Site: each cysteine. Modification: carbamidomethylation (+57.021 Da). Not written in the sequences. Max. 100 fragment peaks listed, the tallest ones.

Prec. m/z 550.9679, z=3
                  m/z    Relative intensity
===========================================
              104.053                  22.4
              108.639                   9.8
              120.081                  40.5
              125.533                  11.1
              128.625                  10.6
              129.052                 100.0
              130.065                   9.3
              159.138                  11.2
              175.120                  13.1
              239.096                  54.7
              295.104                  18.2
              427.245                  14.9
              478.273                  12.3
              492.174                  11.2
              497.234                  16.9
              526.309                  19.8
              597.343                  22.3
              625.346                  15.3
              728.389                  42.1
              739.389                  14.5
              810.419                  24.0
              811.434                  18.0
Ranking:
* RAAQVAMIANFVGFR	0.99
Modifications: none
Precursor error: -0.3 ppm
Matched intensity: 47%
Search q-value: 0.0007
Protein's organism: Mus musculus
Neutral mass: 1649.882 Da
Order taken from the database: R1-Q4, V12-F14
Peak assignments: 104.053 imm. M, 120.081 imm. F, 175.120 y1, 427.245 b4, 478.273 y4, 526.309 b5, 597.343 b6, 625.346 y5, 728.389 b7, 739.389 y6, 810.419 y7

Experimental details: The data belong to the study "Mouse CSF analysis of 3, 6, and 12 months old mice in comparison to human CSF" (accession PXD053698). Organisms in this study: Homo sapiens and Mus musculus. Sample details: material: cerebrospinal fluid. Protease: trypsin. The fragmentation method was HCD, and the measurements were made on Q Exactive.